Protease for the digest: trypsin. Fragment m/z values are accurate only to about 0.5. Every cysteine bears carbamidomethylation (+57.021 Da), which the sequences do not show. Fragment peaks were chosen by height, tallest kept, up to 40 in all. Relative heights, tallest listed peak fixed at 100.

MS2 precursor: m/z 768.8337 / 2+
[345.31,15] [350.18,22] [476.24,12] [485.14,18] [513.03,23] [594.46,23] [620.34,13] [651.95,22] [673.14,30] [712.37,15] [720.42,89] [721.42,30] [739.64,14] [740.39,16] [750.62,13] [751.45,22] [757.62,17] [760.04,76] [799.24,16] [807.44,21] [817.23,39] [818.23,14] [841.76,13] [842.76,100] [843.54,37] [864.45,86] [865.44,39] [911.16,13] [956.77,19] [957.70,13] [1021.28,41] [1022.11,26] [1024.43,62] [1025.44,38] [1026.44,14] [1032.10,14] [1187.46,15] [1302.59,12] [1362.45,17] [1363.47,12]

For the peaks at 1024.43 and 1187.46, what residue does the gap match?
Observed difference: 163.03. Matching residue: tyrosine (Y). Residue mass: 163.06.

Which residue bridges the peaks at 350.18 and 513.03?
The gap amounts to 162.85; the matching residue is tyrosine (Y) at residue mass 163.06.

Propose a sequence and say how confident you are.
{"AYDYCGSPFMAVR": 0.99}

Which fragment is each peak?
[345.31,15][y3] [350.18,22][b3] [476.24,12][y4] [485.14,18][a4] [513.03,23][b4] [594.46,23][y10++] [620.34,13][n/a] [651.95,22][y11++] [673.14,30][b5] [712.37,15][n/a] [720.42,89][y6] [721.42,30][y6 M+1] [739.64,14][n/a] [740.39,16][n/a] [750.62,13][n/a] [751.45,22][n/a] [757.62,17][n/a] [760.04,76][p-H2O++] [799.24,16][b7-H2O] [807.44,21][y7] [817.23,39][b7] [818.23,14][b7 M+1] [841.76,13][n/a] [842.76,100][n/a] [843.54,37][n/a] [864.45,86][y8] [865.44,39][y8 M+1] [911.16,13][n/a] [956.77,19][n/a] [957.70,13][n/a] [1021.28,41][n/a] [1022.11,26][n/a] [1024.43,62][y9] [1025.44,38][y9 M+1] [1026.44,14][n/a] [1032.10,14][n/a] [1187.46,15][y10] [1302.59,12][y11] [1362.45,17][b12] [1363.47,12][b12 M+1]

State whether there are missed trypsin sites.
The peptide contains none.

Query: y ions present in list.
y3, y4, y6, y7, y8, y9, y10 and y11.

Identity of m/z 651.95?
The ion at m/z 651.95 is y11++, corresponding to the last 11 residues (DYCGSPFMAVR), charge 2+.

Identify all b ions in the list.
b3, b4, b5, b7 and b12.